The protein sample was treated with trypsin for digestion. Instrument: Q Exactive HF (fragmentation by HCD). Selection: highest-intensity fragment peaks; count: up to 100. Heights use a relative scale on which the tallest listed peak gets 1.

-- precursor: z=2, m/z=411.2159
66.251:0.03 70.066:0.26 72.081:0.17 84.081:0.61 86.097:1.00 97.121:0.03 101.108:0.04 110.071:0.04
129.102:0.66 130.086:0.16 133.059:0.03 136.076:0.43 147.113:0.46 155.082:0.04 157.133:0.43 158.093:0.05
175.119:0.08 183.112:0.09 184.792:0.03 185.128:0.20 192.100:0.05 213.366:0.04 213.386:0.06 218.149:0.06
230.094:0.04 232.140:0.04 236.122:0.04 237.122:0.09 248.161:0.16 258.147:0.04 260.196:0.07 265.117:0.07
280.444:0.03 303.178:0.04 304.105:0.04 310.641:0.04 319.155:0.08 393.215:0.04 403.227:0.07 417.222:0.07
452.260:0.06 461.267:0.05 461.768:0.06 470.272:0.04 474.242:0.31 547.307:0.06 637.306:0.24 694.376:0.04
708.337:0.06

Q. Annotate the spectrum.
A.
imm(L/I)	86.097
imm(Y)	136.076
a2	157.133
y1-NH3	158.093
y1	175.119
b2	185.128
y2	232.140
y3	303.178
y6-NH3++	310.641
y6++	319.155
y4	417.222
y5	474.242
y6	637.306
y7	708.337

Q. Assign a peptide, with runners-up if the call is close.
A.
1) LAYGNAGR (99%)